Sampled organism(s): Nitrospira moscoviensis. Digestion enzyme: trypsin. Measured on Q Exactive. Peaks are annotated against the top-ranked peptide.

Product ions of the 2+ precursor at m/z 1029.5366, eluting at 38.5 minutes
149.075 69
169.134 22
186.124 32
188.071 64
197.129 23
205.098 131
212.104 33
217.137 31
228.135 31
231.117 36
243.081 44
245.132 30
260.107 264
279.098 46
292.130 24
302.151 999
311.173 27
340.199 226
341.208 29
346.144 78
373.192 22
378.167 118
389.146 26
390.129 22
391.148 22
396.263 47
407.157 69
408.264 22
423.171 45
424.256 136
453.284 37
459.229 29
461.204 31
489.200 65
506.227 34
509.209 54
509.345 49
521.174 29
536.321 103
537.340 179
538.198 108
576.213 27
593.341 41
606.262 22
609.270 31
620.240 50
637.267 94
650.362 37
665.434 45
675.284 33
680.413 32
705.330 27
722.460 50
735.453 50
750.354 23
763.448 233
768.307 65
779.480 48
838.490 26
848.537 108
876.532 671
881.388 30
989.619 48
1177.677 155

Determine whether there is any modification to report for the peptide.
No, none to report.

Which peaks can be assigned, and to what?
302.151 y2+; 260.107 b2+; 340.199 PGGK internal; 537.340 PVGGLI internal; 1177.677 y12+; 424.256 PVGGL internal; 205.098 y1+; 378.167 YDV internal; 538.198 b4+; 536.321 PGGKPV internal; 637.267 b5+; 346.144 DVM internal; 407.157 QYD internal; 768.307 b6+; 509.209 YDVM internal; 620.240 b5-NH3+; 423.171 b3+; 243.081 b2-NH3+; 506.227 QYDV internal; 212.104 PGG internal; 228.135 GGL internal; 609.270 a5+; 881.388 b7+; 459.229 DVMI internal; 521.174 b4-NH3+; 311.173 PVGG internal; 838.490 y8+

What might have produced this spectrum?
MQYDVMIPGGKPVGGLIPW (almost certain, 99%)

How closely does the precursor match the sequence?
From the calculated m/z, 1029.5312, an error of +5.3 ppm follows.

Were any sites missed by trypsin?
There are none.